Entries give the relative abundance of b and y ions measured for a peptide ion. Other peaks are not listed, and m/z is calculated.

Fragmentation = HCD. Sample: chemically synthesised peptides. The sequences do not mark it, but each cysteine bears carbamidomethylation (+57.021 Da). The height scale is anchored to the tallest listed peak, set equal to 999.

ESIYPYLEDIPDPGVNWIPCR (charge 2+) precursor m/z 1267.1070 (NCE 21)
```
330.166 / 110 = b3
432.202 / 877 = y3
493.229 / 73 = b4
545.286 / 73 = y4
731.366 / 97 = y5
753.345 / 24 = b6
845.409 / 134 = y6
866.429 / 110 = b7
995.472 / 73 = b8
1020.996 / 840 = y17^2
1098.551 / 463 = y9
1102.528 / 353 = y18^2
1110.499 / 110 = b9
1159.070 / 37 = y19^2
1213.578 / 24 = y10
1223.583 / 451 = b10
1310.631 / 999 = y11
1423.715 / 97 = y12
1435.663 / 207 = b12
1538.742 / 110 = y13
1667.785 / 134 = y14
1780.869 / 24 = y15
1988.928 / 24 = b17
```

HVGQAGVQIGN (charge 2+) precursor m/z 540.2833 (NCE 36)
```
133.061 / 699 = y1
190.082 / 519 = y2
237.135 / 240 = b2
247.130 / 100 = b5^2
275.640 / 200 = b6^2
294.156 / 40 = b3
303.166 / 120 = y3
325.174 / 110 = b7^2
422.215 / 180 = b4
493.252 / 230 = b5
550.273 / 959 = b6
649.342 / 689 = b7
777.400 / 999 = b8
890.484 / 100 = b9
947.506 / 60 = b10
```

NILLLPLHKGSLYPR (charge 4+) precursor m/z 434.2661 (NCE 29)
```
136.589 / 10 = y2^2
175.119 / 100 = y1
228.134 / 150 = b2
272.172 / 340 = y2
341.218 / 90 = b3
389.893 / 290 = y10^3
410.737 / 50 = y7^2
427.587 / 80 = y11^3
435.235 / 110 = y3
454.302 / 10 = b4
479.267 / 490 = y8^2
535.809 / 150 = y9^2
548.319 / 10 = y4
584.335 / 999 = y10^2
635.351 / 40 = y5
640.877 / 410 = y11^2
692.373 / 350 = y6
697.419 / 120 = y12^2
820.468 / 230 = y7
957.526 / 100 = y8
1070.611 / 30 = y9
1167.663 / 20 = y10
```

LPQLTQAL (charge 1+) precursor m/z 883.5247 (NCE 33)
```
132.102 / 30 = y1
211.144 / 130 = b2
331.198 / 40 = y3
339.203 / 999 = b3
432.245 / 50 = y4
452.287 / 410 = b4
545.329 / 40 = y5
553.334 / 230 = b5
681.393 / 230 = b6
752.430 / 260 = b7
770.441 / 220 = y7
```

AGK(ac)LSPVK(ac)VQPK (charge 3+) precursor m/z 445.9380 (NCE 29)
```
129.066 / 220 = b2
147.113 / 200 = y1
244.166 / 420 = y2
299.171 / 559 = b3
370.737 / 30 = y6^2
372.224 / 90 = y3
412.255 / 60 = b4
462.779 / 140 = y8^2
471.293 / 210 = y4
519.321 / 579 = y9^2
604.374 / 500 = y10^2
632.885 / 999 = y11^2
740.466 / 30 = y6
924.551 / 210 = y8
964.583 / 60 = b9
1037.635 / 140 = y9
```